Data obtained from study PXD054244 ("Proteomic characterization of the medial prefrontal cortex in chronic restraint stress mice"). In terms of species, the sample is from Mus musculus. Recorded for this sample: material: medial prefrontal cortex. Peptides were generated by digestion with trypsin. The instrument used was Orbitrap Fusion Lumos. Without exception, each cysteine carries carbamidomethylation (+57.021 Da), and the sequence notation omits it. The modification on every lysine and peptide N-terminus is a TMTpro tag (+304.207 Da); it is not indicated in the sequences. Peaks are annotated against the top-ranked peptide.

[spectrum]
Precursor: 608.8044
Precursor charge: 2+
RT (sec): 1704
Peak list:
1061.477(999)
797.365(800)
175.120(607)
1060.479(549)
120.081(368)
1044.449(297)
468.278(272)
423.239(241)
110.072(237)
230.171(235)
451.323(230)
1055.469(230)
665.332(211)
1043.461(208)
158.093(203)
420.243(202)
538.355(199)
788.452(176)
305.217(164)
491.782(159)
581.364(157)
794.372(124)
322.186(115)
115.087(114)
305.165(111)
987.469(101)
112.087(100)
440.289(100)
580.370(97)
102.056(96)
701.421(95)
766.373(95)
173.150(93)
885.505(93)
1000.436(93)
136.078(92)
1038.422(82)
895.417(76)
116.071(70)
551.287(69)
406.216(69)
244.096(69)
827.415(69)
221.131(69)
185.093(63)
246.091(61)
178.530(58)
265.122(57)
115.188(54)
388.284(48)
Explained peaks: y1+ +R at 175.120 | y2+ +F at 322.186 | y3+ +T at 423.239 | y6+ +MNE at 797.365 | b1+ +D at 420.243 | b2+ +M at 551.287 | b3+ +N at 665.332 | b4+ +E at 794.372 | b5+ +T at 895.417 | y1-NH3+ at 158.093 | y2-NH3+ at 305.165 | y3-NH3+ at 406.216 | a4+ at 766.373 | E immonium at 102.056 | R-NH3 immonium at 112.087 | F immonium at 120.081 | whole tag at 305.217
Interpretation: DMNETFR
Confidence: secure, 99%
PTMs: only the fixed ones | Share of listed intensity explained: 40% | Protein match: CDK5 and ABL1 enzyme substrate 2 (Cables2, Q8K3M5) | Order not fixed by the main ion series: none